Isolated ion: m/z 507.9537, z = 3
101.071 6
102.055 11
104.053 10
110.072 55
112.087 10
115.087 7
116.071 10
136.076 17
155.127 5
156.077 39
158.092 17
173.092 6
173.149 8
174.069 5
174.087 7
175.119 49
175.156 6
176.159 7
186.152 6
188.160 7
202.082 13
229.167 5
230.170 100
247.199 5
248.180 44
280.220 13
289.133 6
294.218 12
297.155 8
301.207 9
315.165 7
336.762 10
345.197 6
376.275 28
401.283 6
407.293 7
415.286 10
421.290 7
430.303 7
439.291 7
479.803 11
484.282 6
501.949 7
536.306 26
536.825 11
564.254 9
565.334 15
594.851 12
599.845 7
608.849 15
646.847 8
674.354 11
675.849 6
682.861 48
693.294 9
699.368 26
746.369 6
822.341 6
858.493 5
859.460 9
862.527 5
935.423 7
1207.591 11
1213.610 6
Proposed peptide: [TMT6plex]-K[TMT6plex]IEENGSMR [very high, 99%]
Modified residues: a TMT 6/10/11-plex tag on the N-terminus and a TMT 6/10/11-plex tag on K1 | Elemental formula: C58[13C]8H114N16[15N]2O20S | Explained intensity: 35% | Precursor neutral mass: 1520.839 Da | Specificity: one end was not made by the enzyme | Order not fixed by the main ion series: none
Peak assignments:
m/z 102.055: immonium E
m/z 104.053: immonium M
m/z 112.087: immonium R-NH3
m/z 158.092: y(1)-NH3
m/z 175.119: y(1)
m/z 230.170: cleaved tag
m/z 289.133: y(2)-NH3
m/z 294.218: b(1)^2
m/z 479.803: b(4)^2
m/z 501.949: parent-H2O^3
m/z 536.825: b(5)^2
m/z 564.254: y(5)
m/z 565.334: b(6)^2
m/z 599.845: b(7)-H2O^2
m/z 608.849: b(7)^2
m/z 693.294: y(6)
m/z 822.341: y(7)
m/z 935.423: y(8)

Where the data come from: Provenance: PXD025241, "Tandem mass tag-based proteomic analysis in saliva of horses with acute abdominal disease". Species: Equus caballus. The sample: material: saliva; mixed conditions: acute abdominal disease and healthy horses with pooled internal standard. Proteins were digested with trypsin. Analysis was carried out on Q Exactive Plus.